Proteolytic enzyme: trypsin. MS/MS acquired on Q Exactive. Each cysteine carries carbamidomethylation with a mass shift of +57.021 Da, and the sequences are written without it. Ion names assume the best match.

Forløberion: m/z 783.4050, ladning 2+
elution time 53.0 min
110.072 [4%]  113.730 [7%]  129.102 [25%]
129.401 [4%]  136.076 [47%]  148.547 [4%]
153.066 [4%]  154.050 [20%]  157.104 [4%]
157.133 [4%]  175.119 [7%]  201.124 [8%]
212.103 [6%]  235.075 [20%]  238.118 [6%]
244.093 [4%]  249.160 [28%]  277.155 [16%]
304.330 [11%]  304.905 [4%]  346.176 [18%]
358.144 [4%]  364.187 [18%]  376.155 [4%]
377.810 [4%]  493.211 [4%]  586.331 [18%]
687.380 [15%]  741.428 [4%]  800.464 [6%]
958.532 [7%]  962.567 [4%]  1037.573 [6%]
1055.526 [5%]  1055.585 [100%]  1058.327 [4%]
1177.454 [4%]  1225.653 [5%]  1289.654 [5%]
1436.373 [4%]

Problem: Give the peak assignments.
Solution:
- 136.076: imm(Y)
- 175.119: y1
- 201.124: int(LS)
- 235.075: int(SM[+15.9949])
- 249.160: a2
- 277.155: b2
- 346.176: b3-18
- 364.187: b3
- 493.211: b4-18
- 586.331: y5
- 687.380: y6
- 800.464: y7
- 958.532: y9
- 1037.573: y10-18
- 1055.585: y10
- 1225.653: y12-64
- 1289.654: y12

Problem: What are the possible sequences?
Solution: YLSM[+15.9949]PGTITPQSVR, probability 99%